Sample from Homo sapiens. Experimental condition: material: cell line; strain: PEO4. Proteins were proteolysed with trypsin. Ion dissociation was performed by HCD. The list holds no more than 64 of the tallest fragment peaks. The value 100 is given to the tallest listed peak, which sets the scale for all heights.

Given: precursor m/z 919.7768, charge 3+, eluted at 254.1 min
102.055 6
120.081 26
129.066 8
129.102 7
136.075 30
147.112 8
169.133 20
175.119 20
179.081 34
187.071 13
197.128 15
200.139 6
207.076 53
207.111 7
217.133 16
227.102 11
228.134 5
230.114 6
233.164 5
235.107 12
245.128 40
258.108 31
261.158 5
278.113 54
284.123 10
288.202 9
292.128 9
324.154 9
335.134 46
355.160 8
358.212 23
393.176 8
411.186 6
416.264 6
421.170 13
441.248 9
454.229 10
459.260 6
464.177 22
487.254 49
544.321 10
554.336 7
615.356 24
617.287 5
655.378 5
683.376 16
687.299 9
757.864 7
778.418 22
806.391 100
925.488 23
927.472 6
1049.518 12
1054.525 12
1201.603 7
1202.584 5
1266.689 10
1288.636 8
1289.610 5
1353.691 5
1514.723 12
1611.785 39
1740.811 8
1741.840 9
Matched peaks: y1+ +R at 175.119; y2+ +L at 288.202; y3+ +Q at 416.264; y4+ +Q at 544.321; y5+ +A at 615.356; y6+ +Y at 778.418; y7+ +F at 925.488; y8+ +E at 1054.525; y9+ +F at 1201.603; y10+ +S at 1288.636; y12+ +PE at 1514.723; y12++ at 757.864; y13+ +P at 1611.785; y13++ at 806.391; y14+ +E at 1740.811; y17++ +PFI at 1049.518; b1+ +[+43.0058]-Y at 207.076; b2+ +A at 278.113; b3+ +G at 335.134; b4+ +E at 464.177; a1+ at 179.081; internal-AG at 129.066; internal-PV-CO at 169.133; internal-GE at 187.071; internal-PV at 197.128; internal-SF-CO at 207.111; internal-PF-CO at 217.133; internal-EP at 227.102; internal-FI-CO at 233.164; internal-SF at 235.107; internal-PF at 245.128; internal-AGE at 258.108; internal-FI at 261.158; internal-GEP at 284.123; internal-EPP at 324.154; internal-AGEP at 355.160; internal-PFI at 358.212; internal-PPES at 411.186; internal-PVPF at 441.248; internal-PFIE at 487.254; internal-PVPFI at 554.336; internal-PVPFIE at 683.376; internal-PPESFE at 687.299; immonium E at 102.055; immonium F at 120.081; immonium Y at 136.075
Rank 1: [+43.0058]-YAGEPVPFIEPPESFEFYAQQLR [0.99]
Modifications: carbamylation on the N-terminus
Elemental formula: C130H181N29O38
Share of listed intensity explained: 88%
Bonds covered: 18 of 22
From protein: Leucine-rich PPR motif-containing protein, mitochondrial (LRPPRC, P42704)
Location: 1365-1387
Precursor neutral mass: 2756.309 Da